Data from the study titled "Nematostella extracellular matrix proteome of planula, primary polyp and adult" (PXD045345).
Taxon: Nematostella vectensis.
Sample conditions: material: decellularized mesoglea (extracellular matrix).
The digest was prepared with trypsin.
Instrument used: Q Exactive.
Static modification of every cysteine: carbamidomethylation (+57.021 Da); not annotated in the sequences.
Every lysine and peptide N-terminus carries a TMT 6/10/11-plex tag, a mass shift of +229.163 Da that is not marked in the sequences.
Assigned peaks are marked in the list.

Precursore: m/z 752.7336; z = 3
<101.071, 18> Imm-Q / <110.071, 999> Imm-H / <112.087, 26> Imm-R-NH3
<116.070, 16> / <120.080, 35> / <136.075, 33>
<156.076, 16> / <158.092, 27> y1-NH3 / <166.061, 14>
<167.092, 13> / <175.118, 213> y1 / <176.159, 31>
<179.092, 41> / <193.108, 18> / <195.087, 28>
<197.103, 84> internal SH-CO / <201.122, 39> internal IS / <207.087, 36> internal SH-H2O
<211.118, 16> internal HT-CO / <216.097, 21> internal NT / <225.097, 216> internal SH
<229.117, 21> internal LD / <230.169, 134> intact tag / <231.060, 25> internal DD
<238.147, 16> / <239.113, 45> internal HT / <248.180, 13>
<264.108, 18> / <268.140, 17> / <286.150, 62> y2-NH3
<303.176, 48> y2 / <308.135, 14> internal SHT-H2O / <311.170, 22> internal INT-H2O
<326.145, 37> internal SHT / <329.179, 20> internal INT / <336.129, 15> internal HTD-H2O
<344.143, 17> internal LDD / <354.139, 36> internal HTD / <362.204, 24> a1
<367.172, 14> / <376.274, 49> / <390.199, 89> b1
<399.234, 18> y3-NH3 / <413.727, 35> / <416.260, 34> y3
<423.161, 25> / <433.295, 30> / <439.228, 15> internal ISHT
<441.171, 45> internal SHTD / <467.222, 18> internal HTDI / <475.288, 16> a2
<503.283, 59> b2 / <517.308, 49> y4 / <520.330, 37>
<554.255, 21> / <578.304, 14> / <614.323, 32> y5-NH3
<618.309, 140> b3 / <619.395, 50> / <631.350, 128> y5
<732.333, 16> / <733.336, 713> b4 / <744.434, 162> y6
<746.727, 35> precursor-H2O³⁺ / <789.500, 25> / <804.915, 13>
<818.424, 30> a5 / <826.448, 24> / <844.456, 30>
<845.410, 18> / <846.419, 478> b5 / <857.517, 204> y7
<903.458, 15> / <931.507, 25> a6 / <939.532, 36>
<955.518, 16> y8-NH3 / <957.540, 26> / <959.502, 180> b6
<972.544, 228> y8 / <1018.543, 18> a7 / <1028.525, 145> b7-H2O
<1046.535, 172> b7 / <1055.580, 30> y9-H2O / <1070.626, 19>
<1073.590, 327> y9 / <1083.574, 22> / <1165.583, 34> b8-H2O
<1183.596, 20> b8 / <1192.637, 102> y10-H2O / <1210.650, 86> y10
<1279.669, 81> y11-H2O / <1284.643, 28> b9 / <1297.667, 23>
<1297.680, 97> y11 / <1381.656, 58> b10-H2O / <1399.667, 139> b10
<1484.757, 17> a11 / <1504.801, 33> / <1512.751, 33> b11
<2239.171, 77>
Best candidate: CLDDLISHTDIINTIQR
Certainty: 99%
PTMs: only the fixed ones; Molecular formula: C93[13C]4H163N26[15N]O32S; Matched intensity: 87%; Backbone bonds with an ion: 16 of 16; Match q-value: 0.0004